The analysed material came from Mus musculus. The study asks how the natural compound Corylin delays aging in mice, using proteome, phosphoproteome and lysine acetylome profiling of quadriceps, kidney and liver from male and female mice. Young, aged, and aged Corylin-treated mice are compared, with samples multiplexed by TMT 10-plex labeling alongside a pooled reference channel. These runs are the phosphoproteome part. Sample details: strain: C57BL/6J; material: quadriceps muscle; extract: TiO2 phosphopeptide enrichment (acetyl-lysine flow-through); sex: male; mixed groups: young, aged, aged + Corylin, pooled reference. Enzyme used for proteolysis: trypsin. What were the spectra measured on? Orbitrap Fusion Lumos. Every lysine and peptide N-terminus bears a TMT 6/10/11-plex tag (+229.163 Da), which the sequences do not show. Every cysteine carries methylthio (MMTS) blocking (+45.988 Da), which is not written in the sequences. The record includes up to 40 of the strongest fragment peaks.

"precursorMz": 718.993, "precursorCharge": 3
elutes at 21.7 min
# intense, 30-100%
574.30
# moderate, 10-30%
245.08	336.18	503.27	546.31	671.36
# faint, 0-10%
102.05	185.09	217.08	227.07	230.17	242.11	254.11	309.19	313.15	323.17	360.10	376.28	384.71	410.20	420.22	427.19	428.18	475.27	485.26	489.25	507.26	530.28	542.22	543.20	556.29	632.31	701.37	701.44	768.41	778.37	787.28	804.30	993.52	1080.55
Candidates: {"DGTAPPPQSPSSPGSGQDED": "90%"}
PTMs: only the fixed ones | Calculated monoisotopic mass: 2153.9552 Da | Bond coverage: 7 of 19 | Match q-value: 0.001 | Protein match: Protein kinase C and casein kinase II substrate protein 3 (Pacsin3, Q99JB8) | Species: Mus musculus | Neutral mass: 2153.957 Da | Specificity: one end was not made by the enzyme
Peaks accounted for: b4+ 574.30, b3+ 503.27, y2-H2O+ 245.08, a4+ 546.31, b5+ 671.36, y8+ 804.30, int(PPPQ) 420.22, int(PGSGQD) 542.22, int(PPPQS) 507.26, b4-H2O+ 556.29, b8+ 993.52, b9+ 1080.55, cleaved tag 230.17, int(PPQS) 410.20, int(PPQ) 323.17, int(SPG) 242.11, int(PGSGQ) 427.19, b3-H2O+ 485.26, y8-NH3+ 787.28, a3+ 475.27, b6+ 768.41, y3-H2O+ 360.10, int(SP) 185.09, Imm-E 102.05, int(PQS) 313.15